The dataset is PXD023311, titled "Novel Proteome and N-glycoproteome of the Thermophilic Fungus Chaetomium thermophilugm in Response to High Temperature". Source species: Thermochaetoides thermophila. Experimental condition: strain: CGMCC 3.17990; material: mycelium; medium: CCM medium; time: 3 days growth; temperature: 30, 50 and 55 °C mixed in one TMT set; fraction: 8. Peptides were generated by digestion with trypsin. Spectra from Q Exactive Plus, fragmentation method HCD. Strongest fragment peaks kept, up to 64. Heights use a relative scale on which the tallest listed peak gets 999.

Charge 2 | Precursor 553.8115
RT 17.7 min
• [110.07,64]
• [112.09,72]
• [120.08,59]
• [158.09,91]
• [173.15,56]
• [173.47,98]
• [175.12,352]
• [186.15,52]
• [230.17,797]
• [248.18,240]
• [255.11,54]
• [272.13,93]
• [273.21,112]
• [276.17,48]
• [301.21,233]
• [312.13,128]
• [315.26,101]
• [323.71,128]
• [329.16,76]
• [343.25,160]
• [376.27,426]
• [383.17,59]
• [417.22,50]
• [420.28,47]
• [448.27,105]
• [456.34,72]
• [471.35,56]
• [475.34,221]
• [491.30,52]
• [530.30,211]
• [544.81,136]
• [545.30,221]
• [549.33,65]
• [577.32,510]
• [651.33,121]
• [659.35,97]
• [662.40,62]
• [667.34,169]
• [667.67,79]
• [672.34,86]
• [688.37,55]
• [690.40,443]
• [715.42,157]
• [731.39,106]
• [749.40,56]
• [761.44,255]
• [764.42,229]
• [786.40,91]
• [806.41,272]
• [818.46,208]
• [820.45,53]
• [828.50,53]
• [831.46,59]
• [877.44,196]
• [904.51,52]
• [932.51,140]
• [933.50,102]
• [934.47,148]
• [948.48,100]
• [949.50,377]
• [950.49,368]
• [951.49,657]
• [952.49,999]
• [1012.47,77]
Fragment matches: 230.17 intact tag; 577.32 b3; 690.40 b4; 175.12 y1; 806.41 y7; 761.44 b5; 301.21 b1; 545.30 precursor-NH3^2; 530.30 y5; 818.46 b6; 932.51 b7; 544.81 precursor-H2O^2; 273.21 a1; 448.27 b2; 659.35 y6; 272.13 y2-NH3; 158.09 y1-NH3; 329.16 y3-NH3; 112.09 imm. R-NH3; 549.33 a3; 662.40 a4; 120.08 imm. F; 904.51 a7; 417.22 y4; 420.28 a2
Top hit: (+229.16)-AFELAGNR, probability 0.99
Theoretical neutral mass: 1105.6083 Da; Observed mass: 1105.608 Da; Order not shown by the fragments: none